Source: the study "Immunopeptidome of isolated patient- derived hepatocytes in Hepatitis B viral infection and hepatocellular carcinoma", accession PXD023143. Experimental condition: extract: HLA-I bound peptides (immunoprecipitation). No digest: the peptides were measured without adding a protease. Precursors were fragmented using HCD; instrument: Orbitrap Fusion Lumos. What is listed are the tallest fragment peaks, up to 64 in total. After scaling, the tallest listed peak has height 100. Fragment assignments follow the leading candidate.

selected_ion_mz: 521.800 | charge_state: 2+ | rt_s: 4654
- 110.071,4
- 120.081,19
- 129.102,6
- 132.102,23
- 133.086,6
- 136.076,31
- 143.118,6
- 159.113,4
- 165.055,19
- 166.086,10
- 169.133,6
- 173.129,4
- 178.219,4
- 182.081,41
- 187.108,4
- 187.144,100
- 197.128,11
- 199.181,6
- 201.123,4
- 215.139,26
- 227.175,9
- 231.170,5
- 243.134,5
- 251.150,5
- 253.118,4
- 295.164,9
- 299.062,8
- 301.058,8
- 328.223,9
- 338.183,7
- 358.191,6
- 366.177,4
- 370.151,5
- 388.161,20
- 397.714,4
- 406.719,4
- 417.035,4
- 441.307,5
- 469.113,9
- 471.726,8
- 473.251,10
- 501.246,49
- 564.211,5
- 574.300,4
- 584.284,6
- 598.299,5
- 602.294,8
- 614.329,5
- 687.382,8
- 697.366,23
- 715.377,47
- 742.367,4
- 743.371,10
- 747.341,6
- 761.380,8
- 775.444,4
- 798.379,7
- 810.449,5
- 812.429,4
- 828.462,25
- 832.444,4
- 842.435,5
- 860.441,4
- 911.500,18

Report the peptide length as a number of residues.
9 residues long.

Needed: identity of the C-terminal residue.
Leucine or isoleucine, i.e. L/I.

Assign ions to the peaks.
| m/z | ion |
|---|---|
| 132.102 | y1 |
| 231.170 | y2 |
| 328.223 | y3 |
| 441.307 | y4 |
| 828.462 | y7 |
| 215.139 | b2 |
| 602.294 | b5 |
| 715.377 | b6 |
| 358.191 | b6²⁺ |
| 812.429 | b7 |
| 406.719 | b7²⁺ |
| 911.500 | b8 |
| 810.449 | y7-H2O |
| 197.128 | b2-H2O |
| 584.284 | b5-H2O |
| 697.366 | b6-H2O |
| 397.714 | b7-H2O²⁺ |
| 187.144 | a2 |
| 574.300 | a5 |
| 687.382 | a6 |
| 251.150 | internal HL |
| 338.183 | internal SHL |
| 370.151 | internal YSH-H2O |
| 388.161 | internal YSH |
| 501.246 | internal LYSH |
| 110.071 | imm H |
| 136.076 | imm Y |

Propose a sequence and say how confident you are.
TLYSHLPVI
Probability: 0.99

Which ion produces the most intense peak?
m/z 187.144 = a2; the first 2 residues (TL), charge 1+, minus CO.

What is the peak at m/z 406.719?
m/z: 406.719 | Ion: b7²⁺ | Description: the first 7 residues (TLYSHLP), charge 2+

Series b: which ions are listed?
b2, b5, b6, b7 and b8.